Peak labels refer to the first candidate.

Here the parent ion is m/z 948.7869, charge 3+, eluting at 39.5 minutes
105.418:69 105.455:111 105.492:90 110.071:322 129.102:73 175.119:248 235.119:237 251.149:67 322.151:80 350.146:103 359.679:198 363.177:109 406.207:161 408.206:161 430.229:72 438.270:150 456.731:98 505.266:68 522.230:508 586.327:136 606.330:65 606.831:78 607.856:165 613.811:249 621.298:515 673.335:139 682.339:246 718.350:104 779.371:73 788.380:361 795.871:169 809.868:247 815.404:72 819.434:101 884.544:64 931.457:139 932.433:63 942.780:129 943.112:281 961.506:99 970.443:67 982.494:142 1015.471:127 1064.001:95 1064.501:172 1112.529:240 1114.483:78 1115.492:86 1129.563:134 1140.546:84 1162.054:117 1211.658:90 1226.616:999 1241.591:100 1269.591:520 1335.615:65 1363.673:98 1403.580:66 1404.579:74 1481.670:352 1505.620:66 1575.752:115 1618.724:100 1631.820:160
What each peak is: 175.119 [y1], 819.434 [y7], 982.494 [y8], 1129.563 [y9], 1226.616 [y10], 613.811 [y10(2+)], 1363.673 [y11], 682.339 [y11(2+)], 1575.752 [y13], 788.380 [y13(2+)], 1015.471 [y17(2+)], 1064.001 [y18(2+)], 1112.529 [y19(2+)], 1162.054 [y20(2+)], 522.230 [b4], 621.298 [b5], 718.350 [b6], 359.679 [b6(2+)], 815.404 [b7], 408.206 [b7(2+)], 456.731 [b8(2+)], 1140.546 [b10], 1269.591 [b11], 1481.670 [b13], 1618.724 [b14], 809.868 [b14(2+)], 1335.615 [b23(2+)], 673.335 [y11-H2O(2+)], 779.371 [y13-H2O(2+)], 1241.591 [a11], 942.780 [precursor-H2O(3+)], 943.112 [precursor-NH3(3+)], 235.119 [internal HP], 350.146 [internal PDH], 110.071 [imm. H], 1064.501 [y18(2+) iso1]
Peptide: RSYDVPPPPMEPDHPFYSNISKDR
Certainty: 99%
Calculated mass: 2843.3337 Da | Error: +1.8 ppm | Matched intensity: 74%

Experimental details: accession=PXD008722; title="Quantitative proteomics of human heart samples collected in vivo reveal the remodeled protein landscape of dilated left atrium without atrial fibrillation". This one is from Homo sapiens. Experimental condition: material: right atrium biopsy; clinical group: mitral valve regurgitation; fraction: 4. Cleaved with trypsin. Instrument: Q Exactive, HCD.